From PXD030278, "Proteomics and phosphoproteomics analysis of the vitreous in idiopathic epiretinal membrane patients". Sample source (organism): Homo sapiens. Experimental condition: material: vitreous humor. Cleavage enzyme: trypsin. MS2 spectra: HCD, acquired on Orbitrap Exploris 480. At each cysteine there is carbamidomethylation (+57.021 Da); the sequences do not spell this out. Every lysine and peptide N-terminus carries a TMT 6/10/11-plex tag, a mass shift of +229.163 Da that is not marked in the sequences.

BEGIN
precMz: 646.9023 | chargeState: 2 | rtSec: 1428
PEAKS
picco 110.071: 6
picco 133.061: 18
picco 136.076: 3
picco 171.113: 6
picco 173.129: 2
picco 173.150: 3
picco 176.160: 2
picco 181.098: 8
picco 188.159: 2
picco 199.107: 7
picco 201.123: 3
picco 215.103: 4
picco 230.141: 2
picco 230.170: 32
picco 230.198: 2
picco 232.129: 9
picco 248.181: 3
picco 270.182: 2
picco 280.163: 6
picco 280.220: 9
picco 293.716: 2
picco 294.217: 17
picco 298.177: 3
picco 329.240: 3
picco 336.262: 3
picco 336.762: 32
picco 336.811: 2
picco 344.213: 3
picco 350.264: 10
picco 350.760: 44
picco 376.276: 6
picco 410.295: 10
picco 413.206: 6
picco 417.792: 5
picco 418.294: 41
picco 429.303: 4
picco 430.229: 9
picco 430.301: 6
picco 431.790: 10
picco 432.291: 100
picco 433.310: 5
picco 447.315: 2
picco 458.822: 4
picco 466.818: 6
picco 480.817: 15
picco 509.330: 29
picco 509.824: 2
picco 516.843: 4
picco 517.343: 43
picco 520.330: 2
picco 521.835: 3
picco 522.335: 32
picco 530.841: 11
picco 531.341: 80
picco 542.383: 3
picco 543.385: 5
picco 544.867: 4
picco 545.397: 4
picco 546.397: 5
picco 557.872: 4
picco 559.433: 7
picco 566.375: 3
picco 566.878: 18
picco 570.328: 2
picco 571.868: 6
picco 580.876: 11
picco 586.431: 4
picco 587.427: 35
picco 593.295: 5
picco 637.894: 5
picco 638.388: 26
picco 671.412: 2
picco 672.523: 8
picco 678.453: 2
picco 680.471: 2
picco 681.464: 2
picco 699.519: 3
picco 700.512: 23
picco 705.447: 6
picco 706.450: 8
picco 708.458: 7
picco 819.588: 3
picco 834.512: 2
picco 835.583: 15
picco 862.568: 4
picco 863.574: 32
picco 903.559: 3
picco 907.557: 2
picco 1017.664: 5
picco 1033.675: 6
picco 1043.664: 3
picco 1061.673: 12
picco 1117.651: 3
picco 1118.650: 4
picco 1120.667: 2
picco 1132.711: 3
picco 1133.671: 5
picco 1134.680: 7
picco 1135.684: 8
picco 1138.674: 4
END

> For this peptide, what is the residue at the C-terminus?
Asparagine, i.e. N.

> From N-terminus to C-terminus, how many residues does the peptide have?
Length: 7 residues.

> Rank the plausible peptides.
KIYPTVN
Probability correct: 98%
Runners-up: -

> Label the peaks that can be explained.
133.061: y1 | 136.076: immonium Y | 215.103: y2-NH3 | 230.170: intact tag | 232.129: y2 | 280.163: internal PTV-H2O | 298.177: internal PTV | 413.206: y4-NH3 | 430.229: y4 | 480.817: b4++ | 522.335: b5-H2O++ | 531.341: b5++ | 559.433: a1 | 571.868: b6-H2O++ | 580.876: b6++ | 587.427: b1 | 593.295: y5 | 637.894: precursor-H2O++ | 638.388: precursor-NH3++ | 672.523: a2 | 700.512: b2 | 835.583: a3 | 863.574: b3 | 1033.675: a5 | 1043.664: b5-H2O | 1061.673: b5

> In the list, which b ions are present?
b1, b2, b3, b4, b5 and b6.